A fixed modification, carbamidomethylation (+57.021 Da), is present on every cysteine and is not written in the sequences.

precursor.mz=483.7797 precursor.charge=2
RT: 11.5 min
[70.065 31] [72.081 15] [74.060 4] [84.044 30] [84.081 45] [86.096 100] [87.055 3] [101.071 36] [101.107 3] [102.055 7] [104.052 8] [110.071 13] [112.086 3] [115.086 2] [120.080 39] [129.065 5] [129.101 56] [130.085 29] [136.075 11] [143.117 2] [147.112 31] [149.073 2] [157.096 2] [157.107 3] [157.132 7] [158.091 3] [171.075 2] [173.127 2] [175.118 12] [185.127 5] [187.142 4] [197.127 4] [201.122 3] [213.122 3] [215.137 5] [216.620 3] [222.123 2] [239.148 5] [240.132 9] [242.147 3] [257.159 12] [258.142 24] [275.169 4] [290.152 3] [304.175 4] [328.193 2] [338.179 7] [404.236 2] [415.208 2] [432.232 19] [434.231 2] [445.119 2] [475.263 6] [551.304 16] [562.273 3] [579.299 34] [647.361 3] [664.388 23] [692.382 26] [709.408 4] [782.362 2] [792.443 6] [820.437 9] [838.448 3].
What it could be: {"RFQFLQK": "confident"}
Mods: none | Chemical formula: C46H71N13O10 | Calculated monoisotopic mass: 965.5447 Da | Error: +0.2 ppm | Share of listed intensity explained: 75% | Cleavages seen: 5 of 6 | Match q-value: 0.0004
Fragment assignments:
mz,ion
147.112,y1
275.169,y2
304.175,b2
432.232,b3
579.299,b4
290.152,b4^2
692.382,b5
820.437,b6
129.101,y1-H2O
130.085,y1-NH3
257.159,y2-H2O
258.142,y2-NH3
415.208,b3-NH3
562.273,b4-NH3
338.179,b5-NH3^2
404.236,a3
551.304,a4
664.388,a5
792.443,a6
475.263,p-NH3^2
242.147,int(LQ)
84.044,immonium Q-NH3
84.081,immonium K-NH3
86.096,immonium L/I
101.071,immonium Q
101.107,immonium K
112.086,immonium R-NH3
120.080,immonium F

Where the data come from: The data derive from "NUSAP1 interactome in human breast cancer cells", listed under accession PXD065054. This one is from Homo sapiens. Flag-tagged NUSAP1 was immunoprecipitated from MG132-treated triple-negative breast cancer cells to identify its binding partners. The interactome was used to find transcriptional corepressors that link NUSAP1 to HIF repression. Anti-Flag magnetic bead IP from NETN lysate of MDA-MB-231 Flag-NUSAP1 cells (MG132 10 µM, 6 h); SDS-PAGE, in-gel trypsin digestion; nanoLC (EASY-nLC 1000) coupled to Q Exactive Plus; Proteome Discoverer. Sample details: strain: MDA-MB-231; material: cell lysate; genotype: stable Flag-NUSAP1 expression; health: triple-negative breast cancer; treatment: MG132; dose: 10 µM; time: 6 h; extract: anti-Flag immunoprecipitation. Proteins were digested with trypsin. Fragmentation technique: HCD.